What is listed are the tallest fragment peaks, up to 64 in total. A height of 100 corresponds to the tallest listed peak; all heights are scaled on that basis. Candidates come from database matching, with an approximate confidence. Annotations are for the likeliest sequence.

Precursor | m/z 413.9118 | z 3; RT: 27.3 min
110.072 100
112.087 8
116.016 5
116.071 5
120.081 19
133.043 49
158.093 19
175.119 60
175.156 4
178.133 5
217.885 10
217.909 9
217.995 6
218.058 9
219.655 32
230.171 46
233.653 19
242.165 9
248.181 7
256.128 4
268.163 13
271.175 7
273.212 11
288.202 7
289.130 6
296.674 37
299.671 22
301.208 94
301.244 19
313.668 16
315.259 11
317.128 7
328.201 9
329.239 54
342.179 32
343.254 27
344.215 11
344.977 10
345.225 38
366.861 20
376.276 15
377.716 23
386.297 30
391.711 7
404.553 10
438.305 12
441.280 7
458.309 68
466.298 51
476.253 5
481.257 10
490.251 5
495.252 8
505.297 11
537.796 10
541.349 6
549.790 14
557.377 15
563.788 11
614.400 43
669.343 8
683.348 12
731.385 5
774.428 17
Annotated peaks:
mz,ion
175.119,y1
288.202,y2
345.225,y3
458.309,y4
557.377,y5
614.400,y6
774.428,y7
329.239,b1
466.298,b2
233.653,b2^2
313.668,b3^2
683.348,b4
342.179,b4^2
391.711,b5^2
158.093,y1-NH3
271.175,y2-NH3
328.201,y3-NH3
441.280,y4-NH3
301.244,a1
438.305,a2
218.058,int. C[Carbamidomethyl]G
317.128,int. C[Carbamidomethyl]GV
110.072,immonium H
112.087,immonium R-NH3
133.043,immonium C(cam)
230.171,cleaved tag
Match: [TMT6plex]-VHC[Carbamidomethyl]GVLGLR (prob. 99%)
Chemical formula: C51[13C]4H95N16[15N]O13S
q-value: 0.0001
Precursor neutral mass: 1238.714 Da
Order not shown by the fragments: none

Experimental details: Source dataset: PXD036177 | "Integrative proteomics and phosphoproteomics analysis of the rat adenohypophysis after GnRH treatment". Source species: Rattus norvegicus. Recorded for this sample: material: adenohypophysis; multiplexed conditions: negative control and GnRH (gonadorelin) treated. Proteins were digested with trypsin. Measured on Q Exactive HF (HCD).